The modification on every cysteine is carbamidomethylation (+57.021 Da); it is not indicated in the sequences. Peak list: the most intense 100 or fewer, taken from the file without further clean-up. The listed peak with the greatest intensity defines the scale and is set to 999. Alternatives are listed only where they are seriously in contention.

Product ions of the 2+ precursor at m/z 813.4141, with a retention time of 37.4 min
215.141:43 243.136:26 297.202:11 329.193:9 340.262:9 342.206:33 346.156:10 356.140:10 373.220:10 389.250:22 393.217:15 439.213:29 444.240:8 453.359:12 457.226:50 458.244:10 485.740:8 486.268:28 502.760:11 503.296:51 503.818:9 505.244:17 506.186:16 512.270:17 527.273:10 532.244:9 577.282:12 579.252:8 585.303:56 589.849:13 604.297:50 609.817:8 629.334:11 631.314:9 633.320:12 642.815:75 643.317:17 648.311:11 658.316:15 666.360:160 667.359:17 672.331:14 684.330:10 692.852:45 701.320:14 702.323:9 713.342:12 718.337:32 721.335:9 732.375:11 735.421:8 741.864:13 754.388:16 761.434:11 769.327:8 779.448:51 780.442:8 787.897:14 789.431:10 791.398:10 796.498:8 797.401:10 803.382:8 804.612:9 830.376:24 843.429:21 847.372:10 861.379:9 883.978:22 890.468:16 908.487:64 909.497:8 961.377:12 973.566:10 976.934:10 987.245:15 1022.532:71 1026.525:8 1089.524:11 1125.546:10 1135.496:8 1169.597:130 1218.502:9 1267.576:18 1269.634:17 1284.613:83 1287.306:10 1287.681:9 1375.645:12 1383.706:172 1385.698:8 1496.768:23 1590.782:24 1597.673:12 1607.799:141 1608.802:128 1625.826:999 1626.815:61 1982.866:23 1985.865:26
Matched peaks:
* 389.250 = y4+
* 503.296 = y5+ +N
* 666.360 = y6+ +Y
* 779.448 = y7+ +L
* 908.487 = y8+ +E
* 1022.532 = y9+ +N
* 1169.597 = y10+ +F
* 585.303 = y10++
* 1284.613 = y11+ +D
* 642.815 = y11++
* 1383.706 = y12+ +V
* 1496.768 = y13+ +L
* 243.136 = b2+ +EL
* 342.206 = b3+ +V
* 457.226 = b4+ +D
* 604.297 = b5+ +F
* 718.337 = b6+ +N
* 847.372 = b7+ +E
* 486.268 = y5-NH3+
* 890.468 = y8-H2O+
* 502.760 = y9-H2O++
* 1267.576 = y11-NH3+
* 439.213 = b4-H2O+
* 701.320 = b6-NH3+
* 215.141 = a2+
* 1625.826 = parent+
* 506.186 = internal DFNE
* 643.317 = y11++ M+1
* 667.359 = y6+ M+1
* 702.323 = b6-NH3+ M+1
* 909.497 = y8+ M+1
Hits: {"ELVDFNELYNGGKK": 0.99}
PTMs: none
Share of listed intensity explained: 68%
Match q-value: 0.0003
Protein: Large ribosomal subunit protein bL17 (rplQ, A5FN14)
Residues: 114-127
Protein's organism: Flavobacterium johnsoniae
Specificity: one end was not made by the enzyme
Residues the ladder does not order: G11-K14

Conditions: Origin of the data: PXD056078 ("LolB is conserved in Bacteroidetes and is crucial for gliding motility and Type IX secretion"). The sample derives from Flavobacterium johnsoniae. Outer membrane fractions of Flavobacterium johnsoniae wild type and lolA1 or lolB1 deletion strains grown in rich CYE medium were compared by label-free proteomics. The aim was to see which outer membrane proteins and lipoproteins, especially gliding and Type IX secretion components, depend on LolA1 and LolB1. The sample was digested using trypsin. The measurements were made on timsTOF Pro.